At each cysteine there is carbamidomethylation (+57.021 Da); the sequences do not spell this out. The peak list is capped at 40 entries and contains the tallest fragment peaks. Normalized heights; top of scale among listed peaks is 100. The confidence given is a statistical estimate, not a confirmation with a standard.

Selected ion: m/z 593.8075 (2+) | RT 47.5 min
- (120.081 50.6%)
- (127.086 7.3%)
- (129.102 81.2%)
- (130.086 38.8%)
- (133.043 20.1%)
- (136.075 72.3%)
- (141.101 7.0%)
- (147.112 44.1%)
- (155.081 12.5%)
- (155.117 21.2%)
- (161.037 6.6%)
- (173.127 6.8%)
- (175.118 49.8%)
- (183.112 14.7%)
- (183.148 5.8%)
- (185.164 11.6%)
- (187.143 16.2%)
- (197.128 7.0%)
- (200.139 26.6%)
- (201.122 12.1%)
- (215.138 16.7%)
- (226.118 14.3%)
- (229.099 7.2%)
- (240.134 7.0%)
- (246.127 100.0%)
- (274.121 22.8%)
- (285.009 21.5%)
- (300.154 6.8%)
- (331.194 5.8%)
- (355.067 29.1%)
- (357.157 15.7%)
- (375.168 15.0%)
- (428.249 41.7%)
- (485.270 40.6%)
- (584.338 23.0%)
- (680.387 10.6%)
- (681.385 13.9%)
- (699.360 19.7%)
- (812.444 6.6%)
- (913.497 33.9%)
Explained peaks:
ion	m/z
internal-GP-CO	127.086
y1-H2O	129.102
y1-NH3	130.086
a1	133.043
y1	147.112
internal-GP	155.081
internal-LT-CO	187.143
internal-LT-H2O	197.128
internal-LT	215.138
a2	246.127
b2	274.121
y3	331.194
b3-H2O	357.157
b3	375.168
y4	428.249
y5	485.270
y6	584.338
y7	699.360
y8	812.444
y9	913.497
Peptide candidates:
- CLTIDVGPPSK	secure
Modified residues: only the fixed ones
Chemical formula: C51H87N13O17S
Error: -5.0 ppm
Explained intensity: 59%
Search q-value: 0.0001
Protein: Spliceosome associated factor 3, U4/U6 recycling protein (Sart3, Q9JLI8)
Protein positions: 670-680
Neutral mass: 1185.600 Da

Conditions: Organism of origin: Mus musculus. The sample: material: male germ cells; fraction: fraction 3. The digesting enzyme was trypsin. Run on Q Exactive HF, fragmented with HCD.